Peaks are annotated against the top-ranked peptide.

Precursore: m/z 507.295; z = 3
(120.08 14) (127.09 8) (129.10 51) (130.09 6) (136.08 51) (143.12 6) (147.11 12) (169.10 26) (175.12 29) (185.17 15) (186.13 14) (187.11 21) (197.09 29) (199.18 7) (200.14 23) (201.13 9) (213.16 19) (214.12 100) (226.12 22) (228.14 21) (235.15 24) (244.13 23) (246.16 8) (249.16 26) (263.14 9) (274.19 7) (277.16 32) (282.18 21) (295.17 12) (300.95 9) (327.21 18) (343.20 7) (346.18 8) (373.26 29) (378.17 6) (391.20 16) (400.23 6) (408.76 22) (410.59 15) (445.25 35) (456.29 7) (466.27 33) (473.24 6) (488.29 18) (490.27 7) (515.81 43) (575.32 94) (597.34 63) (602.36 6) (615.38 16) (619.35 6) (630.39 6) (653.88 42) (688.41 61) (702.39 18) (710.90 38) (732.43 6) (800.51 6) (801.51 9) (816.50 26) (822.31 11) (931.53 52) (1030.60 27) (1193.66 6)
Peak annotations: y1 +R at 175.12, y2 +V at 274.19, y3 +V at 373.26, y4 +D at 488.29, y5 +S at 575.32, y6 +I at 688.41, y7 +K at 816.50, y7^2 at 408.76, y8 +D at 931.53, y8^2 at 466.27, y9 +V at 1030.60, y9^2 at 515.81, y10 +Y at 1193.66, y10^2 at 597.34, y11^2 +L at 653.88, y12^2 +N at 710.90, b2 +VN at 214.12, b3 +L at 327.21, b4 +Y at 490.27, y12-NH3^2 at 702.39, b2-NH3 at 197.09, b4-NH3 at 473.24, a2 at 186.13, internal NL-CO at 200.14, internal IS at 201.13, internal NL at 228.14, internal YV-CO at 235.15, internal DK at 244.13, internal LY-CO at 249.16, internal YV at 263.14, internal LY at 277.16, internal VDK at 343.20, internal YVD at 378.17, internal NLY at 391.20, internal VDKI at 456.29, imm Y at 136.08
Ranking:
  VNLYVDKISDVVR: 99%
Bonds covered: 12 of 12
Precursor neutral mass: 1518.863 Da
Residues whose order the peaks leave open: none

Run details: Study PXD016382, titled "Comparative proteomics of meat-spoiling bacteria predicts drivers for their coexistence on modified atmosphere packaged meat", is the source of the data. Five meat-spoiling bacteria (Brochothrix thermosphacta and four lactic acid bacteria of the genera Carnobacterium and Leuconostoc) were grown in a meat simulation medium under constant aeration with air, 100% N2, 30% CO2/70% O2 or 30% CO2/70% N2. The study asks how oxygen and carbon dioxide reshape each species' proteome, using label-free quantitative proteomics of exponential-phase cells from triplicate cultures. The sample: material: bacterial cells; medium: meat simulation medium; time: exponential growth phase. Enzymatic digestion was performed using trypsin. These are HCD spectra acquired on Q Exactive HF-X.